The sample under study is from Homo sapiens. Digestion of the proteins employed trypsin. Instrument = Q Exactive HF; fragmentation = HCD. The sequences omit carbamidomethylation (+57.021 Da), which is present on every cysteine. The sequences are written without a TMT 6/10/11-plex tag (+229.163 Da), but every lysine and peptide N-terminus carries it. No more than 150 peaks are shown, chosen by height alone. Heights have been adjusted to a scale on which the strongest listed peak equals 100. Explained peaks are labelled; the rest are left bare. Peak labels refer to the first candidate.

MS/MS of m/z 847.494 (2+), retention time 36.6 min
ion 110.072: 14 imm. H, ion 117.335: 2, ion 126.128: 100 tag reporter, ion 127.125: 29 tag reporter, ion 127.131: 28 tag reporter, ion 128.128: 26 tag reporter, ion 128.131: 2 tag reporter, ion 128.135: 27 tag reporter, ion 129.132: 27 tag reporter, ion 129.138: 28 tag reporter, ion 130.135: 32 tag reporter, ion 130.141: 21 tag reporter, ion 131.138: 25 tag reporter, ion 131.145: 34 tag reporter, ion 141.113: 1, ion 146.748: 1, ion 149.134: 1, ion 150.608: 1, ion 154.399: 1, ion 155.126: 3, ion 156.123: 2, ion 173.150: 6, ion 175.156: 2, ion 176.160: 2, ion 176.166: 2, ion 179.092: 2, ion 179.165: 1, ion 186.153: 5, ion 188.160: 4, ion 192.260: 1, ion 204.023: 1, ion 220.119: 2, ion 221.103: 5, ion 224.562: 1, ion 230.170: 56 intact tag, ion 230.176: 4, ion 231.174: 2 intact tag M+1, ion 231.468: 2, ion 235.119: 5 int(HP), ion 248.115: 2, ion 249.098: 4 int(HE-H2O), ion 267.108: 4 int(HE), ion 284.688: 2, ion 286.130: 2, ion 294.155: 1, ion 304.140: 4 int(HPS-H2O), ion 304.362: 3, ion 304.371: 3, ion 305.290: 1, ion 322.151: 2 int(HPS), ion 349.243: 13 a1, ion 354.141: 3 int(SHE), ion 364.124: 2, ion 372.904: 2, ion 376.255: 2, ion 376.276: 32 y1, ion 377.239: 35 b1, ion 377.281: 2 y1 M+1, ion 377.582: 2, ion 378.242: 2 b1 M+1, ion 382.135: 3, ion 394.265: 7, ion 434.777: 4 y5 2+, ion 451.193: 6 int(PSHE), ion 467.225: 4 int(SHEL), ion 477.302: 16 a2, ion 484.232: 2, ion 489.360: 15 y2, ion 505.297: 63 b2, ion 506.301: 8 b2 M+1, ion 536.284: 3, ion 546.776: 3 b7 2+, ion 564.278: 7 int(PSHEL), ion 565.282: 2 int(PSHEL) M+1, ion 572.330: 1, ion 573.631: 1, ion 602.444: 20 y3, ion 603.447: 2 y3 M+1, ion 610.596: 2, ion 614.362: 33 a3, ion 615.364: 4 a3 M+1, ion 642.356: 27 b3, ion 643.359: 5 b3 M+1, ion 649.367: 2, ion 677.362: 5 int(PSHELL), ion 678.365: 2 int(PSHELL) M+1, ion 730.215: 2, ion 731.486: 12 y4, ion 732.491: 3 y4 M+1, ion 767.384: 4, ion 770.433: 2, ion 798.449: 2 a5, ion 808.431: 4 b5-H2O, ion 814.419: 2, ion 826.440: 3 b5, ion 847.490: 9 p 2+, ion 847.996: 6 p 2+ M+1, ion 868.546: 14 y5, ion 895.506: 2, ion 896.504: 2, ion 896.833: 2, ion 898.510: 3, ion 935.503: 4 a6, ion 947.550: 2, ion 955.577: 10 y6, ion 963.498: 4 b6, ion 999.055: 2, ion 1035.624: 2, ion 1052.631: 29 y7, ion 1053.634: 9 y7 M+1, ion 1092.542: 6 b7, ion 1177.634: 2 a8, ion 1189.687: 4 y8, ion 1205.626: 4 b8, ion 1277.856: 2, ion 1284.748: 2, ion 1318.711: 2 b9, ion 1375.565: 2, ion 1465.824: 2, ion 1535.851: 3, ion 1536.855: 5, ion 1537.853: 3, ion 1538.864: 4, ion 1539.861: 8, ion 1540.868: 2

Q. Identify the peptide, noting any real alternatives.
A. FQHPSHELLK (99%)